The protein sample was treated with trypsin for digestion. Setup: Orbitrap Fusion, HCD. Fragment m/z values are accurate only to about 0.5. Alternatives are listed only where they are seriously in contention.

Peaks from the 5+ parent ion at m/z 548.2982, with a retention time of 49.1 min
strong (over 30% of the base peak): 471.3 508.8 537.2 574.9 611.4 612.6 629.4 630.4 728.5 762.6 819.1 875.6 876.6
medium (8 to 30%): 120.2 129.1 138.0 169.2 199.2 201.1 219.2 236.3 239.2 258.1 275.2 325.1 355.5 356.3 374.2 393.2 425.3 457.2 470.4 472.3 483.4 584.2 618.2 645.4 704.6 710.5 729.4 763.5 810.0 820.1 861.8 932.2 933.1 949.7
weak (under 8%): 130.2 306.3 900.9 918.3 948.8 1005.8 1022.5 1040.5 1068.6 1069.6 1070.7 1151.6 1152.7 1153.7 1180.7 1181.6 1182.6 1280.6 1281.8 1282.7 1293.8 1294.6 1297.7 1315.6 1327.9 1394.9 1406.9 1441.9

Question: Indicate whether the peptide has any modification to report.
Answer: Yes. On the peptide: oxidation on M2.

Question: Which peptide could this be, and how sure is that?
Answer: AM(+15.99)HTPKPSVGEEKDIIIFVGTPVQK [0.99]

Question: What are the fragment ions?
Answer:
120.2 imm(F)
129.1 y1-H2O
201.1 b2-H2O
219.2 b2
236.3 y4²⁺
258.1 y2-NH3
275.2 y2
374.2 y3
457.2 b4
470.4 b13³⁺
471.3 y4
472.3 y4+i
483.4 b9²⁺
508.8 b14³⁺
584.2 b16³⁺
611.4 y6-H2O
629.4 y6
630.4 y6+i
710.5 y7-H2O
728.5 y7
762.6 b14²⁺
810.0 b15-H2O²⁺
819.1 b15²⁺
875.6 b16²⁺ or y8
932.2 b17²⁺
1005.8 b18²⁺
1022.5 b10
1151.6 b11
1152.7 b11+i
1280.6 b12
1281.8 b12+i